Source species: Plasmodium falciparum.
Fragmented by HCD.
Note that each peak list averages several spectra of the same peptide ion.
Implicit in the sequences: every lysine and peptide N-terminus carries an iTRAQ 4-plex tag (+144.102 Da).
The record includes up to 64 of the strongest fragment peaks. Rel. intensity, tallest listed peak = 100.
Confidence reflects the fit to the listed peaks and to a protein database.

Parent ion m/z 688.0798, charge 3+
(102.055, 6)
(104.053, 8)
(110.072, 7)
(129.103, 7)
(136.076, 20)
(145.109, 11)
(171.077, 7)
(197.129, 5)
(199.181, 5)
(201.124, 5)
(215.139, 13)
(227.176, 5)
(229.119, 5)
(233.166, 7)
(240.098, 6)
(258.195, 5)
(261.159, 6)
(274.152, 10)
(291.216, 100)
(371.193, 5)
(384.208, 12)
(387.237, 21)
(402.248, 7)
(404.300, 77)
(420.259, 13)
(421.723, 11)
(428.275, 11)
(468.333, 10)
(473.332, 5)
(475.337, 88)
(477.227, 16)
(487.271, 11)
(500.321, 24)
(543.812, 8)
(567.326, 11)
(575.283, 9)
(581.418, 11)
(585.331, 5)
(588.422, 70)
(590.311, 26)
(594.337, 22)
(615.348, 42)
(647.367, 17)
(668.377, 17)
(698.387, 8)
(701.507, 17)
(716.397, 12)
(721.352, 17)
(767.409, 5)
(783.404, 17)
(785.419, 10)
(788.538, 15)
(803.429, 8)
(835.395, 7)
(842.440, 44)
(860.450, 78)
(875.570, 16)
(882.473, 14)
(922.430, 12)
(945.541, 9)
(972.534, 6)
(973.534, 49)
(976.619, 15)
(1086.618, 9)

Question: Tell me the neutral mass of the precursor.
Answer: The calculation (m/z − 1.00728) × 3 returns 2061.218 Da.

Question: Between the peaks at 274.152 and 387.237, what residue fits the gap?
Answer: Difference 113.085, in line with leucine or isoleucine (L/I) (residue mass 113.084).

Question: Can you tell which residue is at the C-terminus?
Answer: The residue is lysine (K).

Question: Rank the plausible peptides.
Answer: EIIDTSGILTSSLLALK - confident

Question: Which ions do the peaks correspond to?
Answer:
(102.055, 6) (imm E)
(104.053, 8) (n/a)
(110.072, 7) (n/a)
(129.103, 7) (n/a)
(136.076, 20) (n/a)
(145.109, 11) (intact tag)
(171.077, 7) (n/a)
(197.129, 5) (int(LT-H2O))
(199.181, 5) (int(II-CO))
(201.124, 5) (int(SL))
(215.139, 13) (int(LT))
(227.176, 5) (int(II))
(229.119, 5) (int(ID))
(233.166, 7) (n/a)
(240.098, 6) (n/a)
(258.195, 5) (n/a)
(261.159, 6) (n/a)
(274.152, 10) (b1+)
(291.216, 100) (y1+)
(371.193, 5) (n/a)
(384.208, 12) (n/a)
(387.237, 21) (b2+)
(402.248, 7) (n/a)
(404.300, 77) (y2+)
(420.259, 13) (n/a)
(421.723, 11) (n/a)
(428.275, 11) (n/a)
(468.333, 10) (n/a)
(473.332, 5) (n/a)
(475.337, 88) (y3+)
(477.227, 16) (n/a)
(487.271, 11) (n/a)
(500.321, 24) (b3+)
(543.812, 8) (n/a)
(567.326, 11) (n/a)
(575.283, 9) (n/a)
(581.418, 11) (n/a)
(585.331, 5) (n/a)
(588.422, 70) (y4+)
(590.311, 26) (n/a)
(594.337, 22) (n/a)
(615.348, 42) (b4+)
(647.367, 17) (n/a)
(668.377, 17) (n/a)
(698.387, 8) (b5-H2O+)
(701.507, 17) (y5+)
(716.397, 12) (b5+)
(721.352, 17) (n/a)
(767.409, 5) (n/a)
(783.404, 17) (n/a)
(785.419, 10) (b6-H2O+)
(788.538, 15) (y6+)
(803.429, 8) (b6+)
(835.395, 7) (n/a)
(842.440, 44) (b7-H2O+)
(860.450, 78) (b7+)
(875.570, 16) (y7+)
(882.473, 14) (n/a)
(922.430, 12) (n/a)
(945.541, 9) (a8+)
(972.534, 6) (n/a)
(973.534, 49) (b8+)
(976.619, 15) (y8+)
(1086.618, 9) (b9+)

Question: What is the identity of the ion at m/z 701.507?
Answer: m/z: 701.507 | Ion: y5+ | Description: the last 5 residues (LLALK), charge 1+